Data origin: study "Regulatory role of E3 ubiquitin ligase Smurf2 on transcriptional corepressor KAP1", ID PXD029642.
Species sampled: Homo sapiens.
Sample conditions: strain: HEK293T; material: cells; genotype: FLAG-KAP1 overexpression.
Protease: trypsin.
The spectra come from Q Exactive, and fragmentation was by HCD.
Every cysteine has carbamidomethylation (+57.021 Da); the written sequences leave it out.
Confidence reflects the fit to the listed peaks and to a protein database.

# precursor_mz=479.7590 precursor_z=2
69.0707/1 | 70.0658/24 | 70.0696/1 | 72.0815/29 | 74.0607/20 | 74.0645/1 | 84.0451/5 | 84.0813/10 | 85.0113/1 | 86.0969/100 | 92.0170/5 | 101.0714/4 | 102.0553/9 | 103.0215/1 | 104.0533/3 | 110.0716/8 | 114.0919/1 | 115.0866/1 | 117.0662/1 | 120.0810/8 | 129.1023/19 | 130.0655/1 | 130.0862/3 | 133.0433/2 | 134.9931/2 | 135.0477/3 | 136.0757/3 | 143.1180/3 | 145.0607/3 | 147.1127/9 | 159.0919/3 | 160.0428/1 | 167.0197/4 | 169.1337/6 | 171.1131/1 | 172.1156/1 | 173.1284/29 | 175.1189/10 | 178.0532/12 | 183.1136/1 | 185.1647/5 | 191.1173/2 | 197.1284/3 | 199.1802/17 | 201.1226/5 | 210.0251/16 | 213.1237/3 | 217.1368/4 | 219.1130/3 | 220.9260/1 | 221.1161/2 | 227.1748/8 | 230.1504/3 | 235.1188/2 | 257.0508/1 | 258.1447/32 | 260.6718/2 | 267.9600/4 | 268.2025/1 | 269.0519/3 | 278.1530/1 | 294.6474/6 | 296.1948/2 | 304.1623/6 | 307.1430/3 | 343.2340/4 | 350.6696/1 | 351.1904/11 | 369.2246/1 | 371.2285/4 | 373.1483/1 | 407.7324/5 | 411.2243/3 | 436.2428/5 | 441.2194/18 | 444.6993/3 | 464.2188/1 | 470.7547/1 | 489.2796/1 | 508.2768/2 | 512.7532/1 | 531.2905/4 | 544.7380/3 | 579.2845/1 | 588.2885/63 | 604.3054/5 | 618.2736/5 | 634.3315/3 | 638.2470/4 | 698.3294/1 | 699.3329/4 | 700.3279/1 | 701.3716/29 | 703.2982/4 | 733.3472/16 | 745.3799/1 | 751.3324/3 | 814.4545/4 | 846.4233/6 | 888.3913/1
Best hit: SGLIFHER (99%)
Formula: C43H67N13O12
Theoretical neutral mass: 957.5032 Da
Bonds covered: 7 of 7
Protein's organism: Homo sapiens
Precursor neutral mass: 957.503 Da
Stretches of unproven order: none
Marked peaks: 84.0451 (imm(E-H2O)), 86.0969 (imm(L/I)), 102.0553 (imm(E)), 110.0716 (imm(H)), 117.0662 (a2), 120.0810 (imm(F)), 143.1180 (int GL-CO), 145.0607 (b2), 171.1131 (int GL), 175.1189 (y1), 199.1802 (int LI-CO), 227.1748 (int LI), 230.1504 (a3), 258.1447 (b3), 294.6474 (y4 2+), 304.1623 (y2), 343.2340 (a4), 351.1904 (y5 2+), 371.2285 (b4), 407.7324 (y6 2+), 436.2428 (y7 2+), 441.2194 (y3), 470.7547 (precursor-H2O 2+), 588.2885 (y4), 701.3716 (y5), 814.4545 (y6)